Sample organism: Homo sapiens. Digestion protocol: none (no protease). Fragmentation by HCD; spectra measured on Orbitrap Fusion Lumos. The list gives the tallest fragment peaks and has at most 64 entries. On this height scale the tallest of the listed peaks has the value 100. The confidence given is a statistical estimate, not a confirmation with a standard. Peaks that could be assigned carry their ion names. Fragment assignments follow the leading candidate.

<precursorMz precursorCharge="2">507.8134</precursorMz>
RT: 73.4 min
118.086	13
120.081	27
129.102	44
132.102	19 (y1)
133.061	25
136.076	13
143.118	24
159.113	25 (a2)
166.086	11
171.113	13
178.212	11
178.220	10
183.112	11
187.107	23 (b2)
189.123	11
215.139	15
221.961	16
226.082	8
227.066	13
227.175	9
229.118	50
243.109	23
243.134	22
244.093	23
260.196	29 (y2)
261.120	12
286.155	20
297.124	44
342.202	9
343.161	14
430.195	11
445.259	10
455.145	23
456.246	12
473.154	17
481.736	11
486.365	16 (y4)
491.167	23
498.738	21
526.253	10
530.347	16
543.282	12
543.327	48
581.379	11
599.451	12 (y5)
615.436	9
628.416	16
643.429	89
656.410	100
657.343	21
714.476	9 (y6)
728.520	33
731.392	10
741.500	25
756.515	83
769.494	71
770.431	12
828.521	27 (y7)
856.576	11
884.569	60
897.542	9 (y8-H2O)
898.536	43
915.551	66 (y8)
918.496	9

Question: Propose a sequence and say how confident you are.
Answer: VSNDLLLKI
Assignment confidence: 99%

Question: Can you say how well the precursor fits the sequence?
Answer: The calculated value is m/z 507.8133, and the resulting error is +0.1 ppm.

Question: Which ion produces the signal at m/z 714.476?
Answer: At m/z 714.476 the ion is y6, which denotes the last 6 residues (DLLLKI), charge 1+.

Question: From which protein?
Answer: Trifunctional purine biosynthetic protein adenosine-3 (GART, P22102), residues 242 to 250.

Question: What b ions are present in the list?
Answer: b2.